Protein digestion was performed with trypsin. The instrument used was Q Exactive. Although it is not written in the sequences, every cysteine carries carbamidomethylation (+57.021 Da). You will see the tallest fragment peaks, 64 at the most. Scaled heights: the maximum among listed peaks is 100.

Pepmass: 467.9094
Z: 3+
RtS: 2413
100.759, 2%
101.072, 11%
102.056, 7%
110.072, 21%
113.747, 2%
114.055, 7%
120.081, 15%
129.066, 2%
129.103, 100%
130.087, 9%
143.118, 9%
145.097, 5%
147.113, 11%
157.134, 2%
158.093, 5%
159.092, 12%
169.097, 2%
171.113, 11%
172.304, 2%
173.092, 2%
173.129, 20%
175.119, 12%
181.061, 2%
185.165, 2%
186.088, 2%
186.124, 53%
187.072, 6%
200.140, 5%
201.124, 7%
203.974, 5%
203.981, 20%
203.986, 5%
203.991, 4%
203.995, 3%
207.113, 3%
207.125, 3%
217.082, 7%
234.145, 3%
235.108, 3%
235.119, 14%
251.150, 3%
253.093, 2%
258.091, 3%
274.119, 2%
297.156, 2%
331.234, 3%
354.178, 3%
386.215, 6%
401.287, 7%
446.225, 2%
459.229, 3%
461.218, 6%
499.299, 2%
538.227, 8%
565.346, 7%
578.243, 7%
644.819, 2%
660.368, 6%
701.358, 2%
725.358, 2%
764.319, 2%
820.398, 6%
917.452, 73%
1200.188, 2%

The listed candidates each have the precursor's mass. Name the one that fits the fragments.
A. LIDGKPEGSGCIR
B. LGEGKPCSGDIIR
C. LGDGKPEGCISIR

The answer is B. Matched b and y ions per candidate: 2 for A, 8 for B and 3 for C.

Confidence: high, 99%
Ions assigned:
m/z 917.452: y8
m/z 175.119: y1
m/z 171.113: b2
m/z 143.118: a2
m/z 401.287: y3
m/z 102.056: E immonium
m/z 660.368: y6
m/z 820.398: y7
m/z 158.093: y1-17
m/z 459.229: y8^2
m/z 701.358: precursor^2
m/z 644.819: y12^2